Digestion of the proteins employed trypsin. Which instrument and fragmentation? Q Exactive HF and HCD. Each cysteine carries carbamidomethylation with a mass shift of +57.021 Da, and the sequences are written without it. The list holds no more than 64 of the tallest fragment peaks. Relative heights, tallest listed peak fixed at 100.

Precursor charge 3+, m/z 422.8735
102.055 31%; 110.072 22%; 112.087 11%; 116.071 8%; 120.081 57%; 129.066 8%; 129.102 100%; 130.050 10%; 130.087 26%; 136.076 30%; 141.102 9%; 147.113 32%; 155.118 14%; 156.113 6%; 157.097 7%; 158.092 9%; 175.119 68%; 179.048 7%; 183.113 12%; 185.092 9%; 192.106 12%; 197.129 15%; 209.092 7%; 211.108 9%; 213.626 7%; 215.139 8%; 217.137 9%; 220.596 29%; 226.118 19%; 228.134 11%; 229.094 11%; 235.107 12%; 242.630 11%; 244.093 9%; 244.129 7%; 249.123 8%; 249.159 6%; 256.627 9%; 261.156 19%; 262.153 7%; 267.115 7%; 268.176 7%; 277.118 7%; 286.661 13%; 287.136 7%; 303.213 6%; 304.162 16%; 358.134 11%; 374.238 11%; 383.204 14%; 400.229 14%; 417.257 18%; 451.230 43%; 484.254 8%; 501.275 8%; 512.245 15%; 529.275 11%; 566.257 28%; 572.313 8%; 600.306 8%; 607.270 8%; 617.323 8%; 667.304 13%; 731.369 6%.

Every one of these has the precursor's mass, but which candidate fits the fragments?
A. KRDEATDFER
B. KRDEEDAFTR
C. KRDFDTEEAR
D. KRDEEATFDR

The peptide is KRDEATDFER (A). Matched b and y fragment ions: 9 for A, 3 for B, 2 for C and 3 for D.

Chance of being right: 99%
Matched peaks:
- 175.12: y1
- 120.08: immonium F
- 451.23: y3
- 102.06: immonium E
- 566.26: y4
- 226.12: y3 2+
- 304.16: y2
- 512.25: b4-NH3
- 400.23: b3
- 383.20: b3-NH3
- 667.30: y5
- 192.11: b3-NH3 2+
- 112.09: immonium R-NH3
- 529.28: b4
- 158.09: y1-NH3
- 256.63: b4-NH3 2+
- 572.31: a5
- 600.31: b5
- 501.28: a4
- 287.14: y2-NH3
- 268.18: b2-NH3